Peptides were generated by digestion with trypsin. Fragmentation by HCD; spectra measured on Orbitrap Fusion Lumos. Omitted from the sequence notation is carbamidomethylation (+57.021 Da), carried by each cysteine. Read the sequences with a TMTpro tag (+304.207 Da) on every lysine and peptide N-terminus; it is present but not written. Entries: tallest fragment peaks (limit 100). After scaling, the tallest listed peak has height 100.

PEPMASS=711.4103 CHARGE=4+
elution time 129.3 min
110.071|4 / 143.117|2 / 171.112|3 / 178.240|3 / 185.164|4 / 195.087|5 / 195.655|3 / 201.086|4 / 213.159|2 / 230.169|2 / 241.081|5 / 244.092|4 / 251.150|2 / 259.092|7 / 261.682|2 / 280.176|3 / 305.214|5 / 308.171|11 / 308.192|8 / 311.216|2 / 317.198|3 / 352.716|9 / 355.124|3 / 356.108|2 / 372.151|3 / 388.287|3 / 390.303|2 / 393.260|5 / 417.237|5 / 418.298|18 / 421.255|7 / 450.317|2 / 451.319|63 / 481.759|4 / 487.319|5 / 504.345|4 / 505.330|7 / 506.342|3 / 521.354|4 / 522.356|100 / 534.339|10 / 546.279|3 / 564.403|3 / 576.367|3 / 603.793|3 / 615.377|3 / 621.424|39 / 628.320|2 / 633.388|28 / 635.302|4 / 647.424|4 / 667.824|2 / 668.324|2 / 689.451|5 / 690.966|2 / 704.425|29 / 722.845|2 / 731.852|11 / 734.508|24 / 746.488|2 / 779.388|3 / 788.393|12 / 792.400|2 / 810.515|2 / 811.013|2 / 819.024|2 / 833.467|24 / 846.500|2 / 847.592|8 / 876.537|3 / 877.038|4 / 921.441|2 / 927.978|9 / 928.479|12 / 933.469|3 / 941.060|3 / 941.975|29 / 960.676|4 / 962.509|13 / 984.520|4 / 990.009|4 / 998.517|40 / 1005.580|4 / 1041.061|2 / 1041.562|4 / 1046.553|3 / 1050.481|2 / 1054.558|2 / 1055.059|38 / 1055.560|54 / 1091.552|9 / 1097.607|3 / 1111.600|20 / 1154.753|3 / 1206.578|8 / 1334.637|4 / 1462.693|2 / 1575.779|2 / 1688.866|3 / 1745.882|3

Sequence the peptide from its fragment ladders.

The precursor m/z of 711.4103 at charge 4+ translates to a neutral mass of 2841.612 Da.

y ions, from the C-terminus, starting at water plus a proton (19.018):
y1 451.319: +432.301 = K(+304.21)
y2 522.356: +71.037 = A
y3 621.424: +99.068 = V
y4 734.508: +113.084 = L/I
y5 847.592: +113.084 = L/I
y6 960.676: +113.084 = L/I
y8 1154.753: +194.077 = possibly G + H (order not shown)
Taking the last y ion from MH+ leaves 1687.87 = an unread stretch

b series, read from the N-terminus, beginning at a proton (1.007):
b1 418.298: +417.291 = L/I with the terminal +304.21
b2 505.330: +87.032 = S
b3 633.388: +128.058 = Q
b4 704.425: +71.037 = A
b5 833.467: +129.042 = E
b6 962.509: +129.042 = E
b7 1091.552: +129.043 = E
b8 1206.578: +115.026 = D
b9 1334.637: +128.059 = Q
b10 1462.693: +128.056 = Q
b11 1575.779: +113.086 = L/I
b12 1688.866: +113.087 = L/I
b13 1745.882: +57.016 = G

From b 1745.882, y 960.676 and the neutral mass: 137.07 = H

The matched peptide is ISQAEEEDQQLLGHLLLVAK, calculated mass 2841.610 Da. Caveat: nothing in these steps tells L from I.

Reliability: 0.99
Ion assignments: 522.356 = y2, 451.319 = y1, 1055.560 = b16++ isotope, 998.517 = b15++, 621.424 = y3, 1055.059 = b16++, 704.425 = b4, 941.975 = b14++, 633.388 = b3, 833.467 = b5, 734.508 = y4, 1111.600 = b17++, 418.298 = b1, 962.509 = b6, 308.171 = int. LGH, 1091.552 = b7, 847.592 = y5, 1206.578 = b8, 421.255 = int. LLGH, 505.330 = b2, 259.092 = int. EE, 241.081 = int. EE-H2O, 305.214 = whole tag, 195.087 = int. GH, 487.319 = b2-H2O, 201.086 = int. AE, 877.038 = y13++ isotope, 185.164 = int. LV-CO, 990.009 = b15-NH3++, 244.092 = int. DQ, 504.345 = y2-H2O, 960.676 = y6, 1334.637 = b9, 110.071 = H immonium, 1005.580 = y15++, 1154.753 = y8, 1745.882 = b13, 615.377 = b3-H2O, 941.060 = y14++, 1046.553 = b16-NH3++, 372.151 = int. DQQ, 933.469 = b14-NH3++, 876.537 = y13++, 1688.866 = b12, 171.112 = int. LG, 251.150 = int. HL, 746.488 = y11-NH3++, 1575.779 = b11, 811.013 = y12-NH3++ isotope, 390.303 = a1, 213.159 = int. LV, 311.216 = y3++, 143.117 = int. LG-CO, 1462.693 = b10, 810.515 = y12-NH3++, 690.966 = y10++, 819.024 = y12++, 261.682 = y2++